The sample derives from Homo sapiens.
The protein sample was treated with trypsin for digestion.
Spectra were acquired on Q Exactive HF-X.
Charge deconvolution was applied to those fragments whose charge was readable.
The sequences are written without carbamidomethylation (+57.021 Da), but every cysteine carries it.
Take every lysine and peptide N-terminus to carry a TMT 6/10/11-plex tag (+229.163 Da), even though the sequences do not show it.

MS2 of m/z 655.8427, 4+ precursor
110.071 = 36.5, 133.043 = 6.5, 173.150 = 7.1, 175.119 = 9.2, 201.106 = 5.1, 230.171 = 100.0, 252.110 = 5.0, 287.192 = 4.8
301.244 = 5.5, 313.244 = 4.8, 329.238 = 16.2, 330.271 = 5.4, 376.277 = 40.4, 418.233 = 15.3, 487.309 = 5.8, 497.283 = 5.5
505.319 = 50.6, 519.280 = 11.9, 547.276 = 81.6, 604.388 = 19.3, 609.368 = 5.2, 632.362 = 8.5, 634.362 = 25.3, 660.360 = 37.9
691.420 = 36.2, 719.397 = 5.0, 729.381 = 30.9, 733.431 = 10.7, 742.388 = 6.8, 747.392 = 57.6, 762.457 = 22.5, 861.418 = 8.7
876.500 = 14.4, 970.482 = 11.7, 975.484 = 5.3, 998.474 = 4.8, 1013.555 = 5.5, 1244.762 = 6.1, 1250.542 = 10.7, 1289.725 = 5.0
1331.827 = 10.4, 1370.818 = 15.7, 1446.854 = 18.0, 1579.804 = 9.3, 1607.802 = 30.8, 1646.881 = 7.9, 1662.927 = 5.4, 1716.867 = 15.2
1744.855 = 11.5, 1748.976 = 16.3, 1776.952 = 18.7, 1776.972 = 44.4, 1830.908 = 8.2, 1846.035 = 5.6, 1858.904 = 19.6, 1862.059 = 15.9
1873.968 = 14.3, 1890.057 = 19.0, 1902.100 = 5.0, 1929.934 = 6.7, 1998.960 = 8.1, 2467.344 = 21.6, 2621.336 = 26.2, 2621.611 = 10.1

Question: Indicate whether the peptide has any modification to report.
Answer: No, none.

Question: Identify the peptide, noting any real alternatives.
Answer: GMEISPMCDKHNASVEK
Assignment confidence: almost certain

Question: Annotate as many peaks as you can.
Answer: 110.071 = H immonium; 133.043 = C(cam) immonium; 230.171 = intact tag; 252.110 = int HN; 287.192 = b1; 376.277 = y1; 418.233 = b2; 487.309 = y2-H2O; 505.319 = y2; 519.280 = a3; 547.276 = b3; 604.388 = y3; 609.368 = int KHN; 632.362 = a4; 660.360 = b4; 691.420 = y4; 719.397 = a5; 729.381 = b5-H2O; 747.392 = b5; 762.457 = y5; 861.418 = int PMCDK; 876.500 = y6; 975.484 = b7; 998.474 = int PMCDKH; 1013.555 = y7; 1250.542 = b9; 1370.818 = y8; 1579.804 = a10; 1607.802 = b10; 1716.867 = a11; 1744.855 = b11; 1830.908 = a12; 1858.904 = b12; 1873.968 = y12; 1929.934 = b13; 1998.960 = b14-H2O